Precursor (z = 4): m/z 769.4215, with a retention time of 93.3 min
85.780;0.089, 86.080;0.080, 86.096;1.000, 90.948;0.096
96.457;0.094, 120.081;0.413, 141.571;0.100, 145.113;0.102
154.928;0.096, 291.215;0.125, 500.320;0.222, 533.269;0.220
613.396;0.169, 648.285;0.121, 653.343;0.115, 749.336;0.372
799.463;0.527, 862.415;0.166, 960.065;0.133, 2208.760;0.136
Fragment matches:
  86.096 L/I immonium
  120.081 F immonium
  500.320 b3
  533.269 y5
  613.396 b4
  648.285 y6
  749.336 y7
  799.463 b6
  862.415 y8
  960.065 b15-H2O²⁺
Top hit: [iTRAQ4plex]-ILEIEGLPDLK[iTRAQ4plex]VEQAFELTDASAER
Match confidence: 0.90
Alternatives: n/a
Formula: C131[13C]6H224N32[15N]2O45; Matched intensity: 76%; Bonds covered: 7 of 24; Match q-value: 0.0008; Stretches of unproven order: I1-E3, E5-G6, L7-E17, A21-R25

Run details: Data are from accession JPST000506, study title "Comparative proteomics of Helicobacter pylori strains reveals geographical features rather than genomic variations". Sample details: organism: Helicobacter pylori. The digestion used trypsin.